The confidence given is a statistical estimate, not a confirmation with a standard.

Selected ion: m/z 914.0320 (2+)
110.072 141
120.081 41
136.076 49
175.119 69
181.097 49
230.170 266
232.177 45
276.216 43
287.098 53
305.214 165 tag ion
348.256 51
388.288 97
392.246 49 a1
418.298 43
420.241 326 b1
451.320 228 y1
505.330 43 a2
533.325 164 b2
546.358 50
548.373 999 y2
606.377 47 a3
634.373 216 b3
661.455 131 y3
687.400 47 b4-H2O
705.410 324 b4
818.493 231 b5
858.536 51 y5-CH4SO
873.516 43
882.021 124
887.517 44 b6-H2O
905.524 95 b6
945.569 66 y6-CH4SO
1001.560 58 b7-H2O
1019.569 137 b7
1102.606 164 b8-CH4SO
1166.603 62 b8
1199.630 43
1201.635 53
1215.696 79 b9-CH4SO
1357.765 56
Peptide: [TMTpro]-DLTALSNM[Oxidation]LPK[TMTpro]
Estimated confidence: confident, 99%
Modified residues: a TMTpro tag on the N-terminus, oxidation on M8 and a TMTpro tag on K11
Chemical formula: C68[13C]14H141N15[15N]4O24S
Precursor mass error: +1.4 ppm
Explained intensity: 74%
Cleavages seen: 10 of 10
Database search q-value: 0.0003
Protein match: Aminopeptidase N (ANPEP, P15144)
Position in protein: 242-252
Taxon: Homo sapiens
Precursor neutral mass: 1826.049 Da

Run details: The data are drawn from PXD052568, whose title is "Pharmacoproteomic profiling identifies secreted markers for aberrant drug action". The sample was sourced from Homo sapiens. Proteins were digested with trypsin.